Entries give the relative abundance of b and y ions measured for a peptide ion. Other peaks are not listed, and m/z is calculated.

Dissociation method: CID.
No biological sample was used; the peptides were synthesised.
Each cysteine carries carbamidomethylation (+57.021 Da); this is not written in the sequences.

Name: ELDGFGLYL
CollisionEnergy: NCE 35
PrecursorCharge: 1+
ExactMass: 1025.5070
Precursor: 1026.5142
MZ: [408.249, 465.271, 562.251, 612.339, 619.272, 669.361, 732.356, 784.388, 895.420]
i: [0.01, 0.02, 0.07, 0.07, 0.09, 0.08, 0.65, 0.10, 1.00]
assignment: ["y3", "y4", "b5", "y5", "b6", "y6", "b7", "y7", "b8"]

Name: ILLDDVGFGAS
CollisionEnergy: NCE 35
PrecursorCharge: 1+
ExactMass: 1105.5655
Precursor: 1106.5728
MZ: [455.286, 537.267, 570.313, 652.294, 669.382, 726.403, 767.321, 873.472, 880.405, 930.493, 993.489, 1001.530]
i: [0.02, 0.03, 0.03, 0.04, 0.13, 0.07, 0.02, 0.37, 0.08, 0.17, 0.07, 1.00]
assignment: ["b4", "y6", "b5", "y7", "b6", "b7", "y8", "b8", "y9", "b9", "y10", "b10"]

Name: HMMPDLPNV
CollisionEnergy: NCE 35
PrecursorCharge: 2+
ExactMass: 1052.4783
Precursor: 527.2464
MZ: [232.129, 269.107, 329.182, 400.147, 411.685, 442.266, 468.707, 497.200, 612.227, 654.346, 725.311, 822.364, 936.407]
i: [0.02, 0.01, 0.74, 0.07, 0.10, 0.03, 0.31, 0.01, 0.03, 0.07, 1.00, 0.06, 0.09]
assignment: ["y2", "b2", "y3", "b3", "b7++", "y4", "b8++", "b4", "b5", "y6", "b6", "b7", "b8"]

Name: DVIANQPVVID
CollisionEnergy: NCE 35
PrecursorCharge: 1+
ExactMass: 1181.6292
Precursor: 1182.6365
MZ: [542.318, 641.325, 670.377, 784.420, 837.446, 855.457, 936.515, 968.541, 1049.599]
i: [0.20, 0.11, 0.03, 0.04, 0.09, 0.07, 0.54, 0.05, 1.00]
assignment: ["y5", "b6", "y6", "y7", "b8", "y8", "b9", "y9", "b10"]

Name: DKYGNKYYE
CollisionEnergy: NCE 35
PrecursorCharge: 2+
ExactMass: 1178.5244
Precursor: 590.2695
MZ: [244.129, 311.124, 407.193, 435.211, 464.214, 468.709, 474.187, 516.743, 532.756, 578.257, 602.282, 706.352, 716.325, 773.346, 869.415, 936.410, 1032.479]
i: [0.13, 0.23, 0.21, 0.03, 0.07, 0.02, 0.05, 0.46, 0.77, 0.03, 0.06, 0.17, 0.08, 0.61, 0.21, 1.00, 0.18]
assignment: ["b2", "y2", "b3", "b7++", "b4", "y7++", "y3", "b8++", "y8++", "b5", "y4", "b6", "y5", "y6", "b7", "y7", "b8"]

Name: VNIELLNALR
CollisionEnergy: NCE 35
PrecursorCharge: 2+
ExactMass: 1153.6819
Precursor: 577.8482
MZ: [175.119, 214.119, 288.203, 327.203, 350.229, 359.240, 414.751, 456.245, 471.293, 473.283, 528.314, 569.329, 586.367, 682.413, 699.451, 796.456, 828.494, 867.493, 941.578, 980.578, 1055.621]
i: [0.06, 0.32, 0.24, 0.24, 0.04, 0.24, 0.04, 0.32, 0.32, 0.92, 0.17, 0.87, 0.76, 0.43, 0.74, 0.16, 1.00, 0.18, 0.81, 0.24, 0.04]
assignment: ["y1", "b2", "y2", "b3", "y6++", "y3", "y7++", "b4", "y8++", "y4", "y9++", "b5", "y5", "b6", "y6", "b7", "y7", "b8", "y8", "b9", "y9"]

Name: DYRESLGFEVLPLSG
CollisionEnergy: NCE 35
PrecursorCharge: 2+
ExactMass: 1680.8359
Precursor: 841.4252
MZ: [373.208, 435.199, 486.292, 564.241, 585.361, 598.783, 651.273, 655.325, 702.380, 703.851, 714.403, 760.393, 764.357, 803.909, 821.379, 861.472, 918.493, 968.447, 1031.577, 1097.490, 1196.558, 1309.642]
i: [0.41, 0.01, 0.16, 0.01, 0.02, 0.03, 0.03, 0.05, 0.01, 0.10, 0.10, 0.21, 0.09, 0.35, 0.02, 0.02, 0.04, 0.19, 0.03, 0.06, 0.27, 1.00]
assignment: ["y4", "b3", "y5", "b4", "y6", "b10++", "b5", "b11++", "y13++", "b12++", "y7", "b13++", "b6", "b14++", "b7", "y8", "y9", "b8", "y10", "b9", "b10", "b11"]

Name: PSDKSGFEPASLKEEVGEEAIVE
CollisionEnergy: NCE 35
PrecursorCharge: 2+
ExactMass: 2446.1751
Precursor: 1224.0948
MZ: [428.214, 572.267, 719.336, 845.425, 848.378, 851.420, 944.452, 945.431, 1008.973, 1010.492, 1016.468, 1044.492, 1074.539, 1101.034, 1103.500, 1132.052, 1150.568, 1175.568, 1344.679, 1431.721, 1473.722, 1599.811, 1602.765, 1701.833, 1728.854, 1887.897]
i: [0.01, 0.01, 0.04, 0.01, 0.23, 0.03, 0.07, 0.02, 0.15, 0.01, 0.05, 0.30, 0.10, 0.96, 0.06, 0.02, 1.00, 0.02, 0.05, 0.02, 0.02, 0.15, 0.05, 0.07, 0.01, 0.02]
assignment: ["b4", "b6", "b7", "y8", "b8", "b16++", "b18++", "b9", "b19++", "y19++", "b10", "b20++", "y20++", "b21++", "b11", "y21++", "b22++", "y22++", "b13", "y13", "b14", "y15", "b15", "b16", "y16", "b18"]

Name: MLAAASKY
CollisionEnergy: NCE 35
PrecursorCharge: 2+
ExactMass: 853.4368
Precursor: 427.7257
MZ: [182.081, 245.132, 310.176, 316.169, 337.189, 362.205, 387.206, 397.208, 458.243, 468.245, 539.282, 545.275, 610.320, 673.370, 723.404]
i: [0.23, 0.37, 0.02, 0.17, 0.04, 0.01, 0.10, 0.08, 0.06, 0.16, 0.21, 0.04, 1.00, 0.38, 0.09]
assignment: ["y1", "b2", "y2", "b3", "b7++", "y7++", "b4", "y3", "b5", "y4", "y5", "b6", "y6", "b7", "y7"]